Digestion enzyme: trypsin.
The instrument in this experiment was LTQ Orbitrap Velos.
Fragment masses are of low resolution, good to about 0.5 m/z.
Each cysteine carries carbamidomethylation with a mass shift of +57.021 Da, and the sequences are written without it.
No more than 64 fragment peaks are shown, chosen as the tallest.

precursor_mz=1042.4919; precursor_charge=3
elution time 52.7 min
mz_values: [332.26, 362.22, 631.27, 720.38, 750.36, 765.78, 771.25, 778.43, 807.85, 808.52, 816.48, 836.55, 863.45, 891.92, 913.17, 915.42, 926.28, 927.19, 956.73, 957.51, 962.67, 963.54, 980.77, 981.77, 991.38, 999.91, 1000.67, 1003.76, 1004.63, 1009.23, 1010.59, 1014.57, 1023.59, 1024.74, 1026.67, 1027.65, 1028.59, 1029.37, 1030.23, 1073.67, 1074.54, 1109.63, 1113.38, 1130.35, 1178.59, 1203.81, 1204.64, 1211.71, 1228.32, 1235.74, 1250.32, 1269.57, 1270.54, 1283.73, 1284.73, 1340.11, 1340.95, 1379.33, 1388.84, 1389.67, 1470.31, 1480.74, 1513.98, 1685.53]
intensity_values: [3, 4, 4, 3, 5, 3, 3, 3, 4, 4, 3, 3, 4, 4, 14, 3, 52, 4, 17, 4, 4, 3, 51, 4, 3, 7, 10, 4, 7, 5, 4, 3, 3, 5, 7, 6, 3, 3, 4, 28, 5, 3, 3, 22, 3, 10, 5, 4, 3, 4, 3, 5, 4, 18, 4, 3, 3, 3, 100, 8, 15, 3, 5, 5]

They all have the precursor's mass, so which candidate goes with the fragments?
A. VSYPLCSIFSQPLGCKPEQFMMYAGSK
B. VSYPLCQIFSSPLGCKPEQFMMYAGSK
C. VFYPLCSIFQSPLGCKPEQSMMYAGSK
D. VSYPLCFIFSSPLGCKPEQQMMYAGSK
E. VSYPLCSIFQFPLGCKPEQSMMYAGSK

The answer is D. Matched ions (b and y): 12 for A, 11 for B, 9 for C, 18 for D and 13 for E.

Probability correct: 0.99
Fragment annotation: 362.22 y4, 915.42 y8, 1269.57 y11, 807.85 y14^2+, 913.17 y16^2+, 956.73 y17^2+, 999.91 y18^2+, 1073.67 y19^2+, 1130.35 y20^2+, 1203.81 y21^2+, 1283.73 y22^2+, 1340.11 y23^2+, 1388.84 y24^2+, 926.28 y24^3+, 1470.31 y25^2+, 980.77 y25^3+, 1513.98 y26^2+, 720.38 b6, 1235.74 b21^2+, 1109.63 b9-18, 1270.54 y11 iso1